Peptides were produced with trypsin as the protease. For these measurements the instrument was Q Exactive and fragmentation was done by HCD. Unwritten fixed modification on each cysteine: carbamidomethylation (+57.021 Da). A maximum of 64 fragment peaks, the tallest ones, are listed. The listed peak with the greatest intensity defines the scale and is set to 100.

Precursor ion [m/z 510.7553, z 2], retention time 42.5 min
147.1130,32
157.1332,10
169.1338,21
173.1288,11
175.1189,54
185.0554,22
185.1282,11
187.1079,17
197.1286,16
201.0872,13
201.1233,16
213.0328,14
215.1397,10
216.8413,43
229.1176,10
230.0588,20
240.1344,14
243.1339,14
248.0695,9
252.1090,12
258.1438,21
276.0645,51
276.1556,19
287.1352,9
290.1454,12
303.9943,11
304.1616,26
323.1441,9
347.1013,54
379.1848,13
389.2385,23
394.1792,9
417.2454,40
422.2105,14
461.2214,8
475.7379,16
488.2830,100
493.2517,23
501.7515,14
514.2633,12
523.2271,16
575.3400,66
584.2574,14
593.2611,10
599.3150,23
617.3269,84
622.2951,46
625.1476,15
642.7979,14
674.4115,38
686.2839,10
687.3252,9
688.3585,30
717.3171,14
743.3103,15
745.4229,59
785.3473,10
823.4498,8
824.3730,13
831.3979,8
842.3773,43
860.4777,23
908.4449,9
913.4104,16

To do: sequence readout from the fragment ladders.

The neutral mass calculated from the precursor m/z 510.7553 and charge 2+ is 1019.496 Da.

Here is the y series, read from the C-terminus and starting from water plus a proton (19.018):
y1 147.1130: +128.0952 = K
y2 276.1556: +129.0426 = E
y3 389.2385: +113.0829 = L/I
y5 575.3400: +186.1015 = a gap, perhaps S + V
y6 674.4115: +99.0715 = V
y 860.4777: +186.0662 = a gap, perhaps W, or A + D, or E + G
Intact peptide (MH+) less the final y ion: 160.03 = C(+57.02)

For the b series, read from the N-terminus and start from a proton (1.007):
b2 276.0645: +275.0572 = a gap, perhaps C(+57.02) + D
b3 347.1013: +71.0368 = A

The complement of y 860.4777 lies 115.03 from b 276.0645: D

Combined: CDAV{186.1015}LEK. These steps give only the mass of each gap. Leu and Ile weigh the same, so both are written L.

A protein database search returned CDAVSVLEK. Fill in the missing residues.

- SV: calculated 186.100, observed 186.1015
The whole peptide comes to 1019.496 Da, against 1019.496 measured.

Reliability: very strong
Labelled peaks: 147.1130: y1, 248.0695: a2, 258.1438: y2-H2O, 276.0645: b2, 276.1556: y2, 347.1013: b3, 389.2385: y3, 501.7515: precursor-H2O++, 575.3400: y5, 674.4115: y6, 860.4777: y8
Likely co-fragmented peptide: VGGHAAEYGAEALER (3+), giving 175.1189: y1, 304.1616: y2, 417.2454: y3, 488.2830: y4, 493.2517: b6, 617.3269: y5, 622.2951: b7, 688.3585: y6, 842.3773: b9, 908.4449: y8, 913.4104: b10